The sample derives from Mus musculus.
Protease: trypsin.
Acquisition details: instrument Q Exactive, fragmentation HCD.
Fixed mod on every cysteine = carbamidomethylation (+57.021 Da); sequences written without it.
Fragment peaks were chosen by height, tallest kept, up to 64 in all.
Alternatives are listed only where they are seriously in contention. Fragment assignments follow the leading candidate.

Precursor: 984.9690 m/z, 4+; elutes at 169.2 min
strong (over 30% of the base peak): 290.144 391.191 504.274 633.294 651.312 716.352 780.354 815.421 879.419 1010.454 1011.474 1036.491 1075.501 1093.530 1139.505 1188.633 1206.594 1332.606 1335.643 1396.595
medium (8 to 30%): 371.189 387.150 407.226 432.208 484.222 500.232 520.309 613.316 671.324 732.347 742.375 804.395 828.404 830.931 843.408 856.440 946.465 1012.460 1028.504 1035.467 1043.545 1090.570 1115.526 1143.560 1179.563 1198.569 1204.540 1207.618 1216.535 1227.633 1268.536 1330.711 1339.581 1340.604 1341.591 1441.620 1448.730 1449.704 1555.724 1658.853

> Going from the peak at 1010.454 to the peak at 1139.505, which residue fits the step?
The spacing comes out at 129.051. That corresponds to glutamate (E), residue mass 129.043.

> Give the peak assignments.
y2: 290.144
y3: 391.191
y4: 504.274
y5: 651.312
y6: 780.354
y7: 879.419
y8: 1010.454
y9: 1139.505
y10: 1268.536
y11: 1339.581
y12: 1396.595
b3: 371.189
b4: 500.232
b5: 613.316
b7: 828.404
b9: 1028.504
b10: 1115.526
b18^2: 1036.491
b20^2: 1143.560
y5-18: 633.294
y6-64: 716.352
y7-64: 815.421
y8-64: 946.465
y9-64: 1075.501
y10-64: 1204.540
y12-64: 1332.606
b9-17: 1011.474
b11-18: 1198.569
b14-18: 1555.724
int(QEE): 387.150

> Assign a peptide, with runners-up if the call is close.
LQEELSQAESTIDELKEQVDAALGAEEMVEM(ox)LTDR (99%)

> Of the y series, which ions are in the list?
y2, y3, y4, y5, y6, y7, y8, y9, y10, y11 and y12.

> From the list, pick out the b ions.
b3, b4, b5, b7, b9, b10, b18 and b20.

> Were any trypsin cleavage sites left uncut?
Missed after K16; count 1.

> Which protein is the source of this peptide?
Dynactin subunit 1 (Dctn1, O08788), residues 412 to 446.